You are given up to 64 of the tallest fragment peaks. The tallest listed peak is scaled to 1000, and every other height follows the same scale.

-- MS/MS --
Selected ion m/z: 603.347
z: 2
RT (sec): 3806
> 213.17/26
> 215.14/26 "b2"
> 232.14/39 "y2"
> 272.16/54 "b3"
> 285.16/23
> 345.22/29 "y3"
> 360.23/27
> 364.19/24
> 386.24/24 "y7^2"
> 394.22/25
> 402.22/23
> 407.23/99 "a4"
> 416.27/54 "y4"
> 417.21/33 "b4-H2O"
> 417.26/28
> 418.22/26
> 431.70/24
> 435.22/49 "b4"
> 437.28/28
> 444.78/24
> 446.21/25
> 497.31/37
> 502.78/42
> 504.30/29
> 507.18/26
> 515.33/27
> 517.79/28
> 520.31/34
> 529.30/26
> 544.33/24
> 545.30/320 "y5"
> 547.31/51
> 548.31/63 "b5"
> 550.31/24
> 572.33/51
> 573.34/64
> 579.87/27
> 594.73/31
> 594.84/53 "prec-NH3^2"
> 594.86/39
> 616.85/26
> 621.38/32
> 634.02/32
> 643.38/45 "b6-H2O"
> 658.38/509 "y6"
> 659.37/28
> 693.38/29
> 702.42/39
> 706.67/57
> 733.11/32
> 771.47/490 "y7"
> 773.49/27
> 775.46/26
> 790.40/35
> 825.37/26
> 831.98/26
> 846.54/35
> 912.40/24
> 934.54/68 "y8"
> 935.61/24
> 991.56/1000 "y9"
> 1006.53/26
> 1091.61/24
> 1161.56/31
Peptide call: TIGYLLEAIGR
Assignment confidence: 0.99
Modifications: none | Chemical formula: C55H92N14O16 | Monoisotopic mass: 1204.6816 Da | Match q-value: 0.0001 | Organism: Bos taurus | Measured neutral mass: 1204.679 Da | Residues whose order the peaks leave open: T1-I2, G10-R11

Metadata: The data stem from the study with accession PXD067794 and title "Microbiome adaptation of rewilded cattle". The sample material stems from Bos taurus. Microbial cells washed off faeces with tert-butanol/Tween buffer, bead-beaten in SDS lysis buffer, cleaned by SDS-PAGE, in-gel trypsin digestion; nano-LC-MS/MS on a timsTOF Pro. Peptides were generated by digestion with trypsin. Instrument used: timsTOF Pro.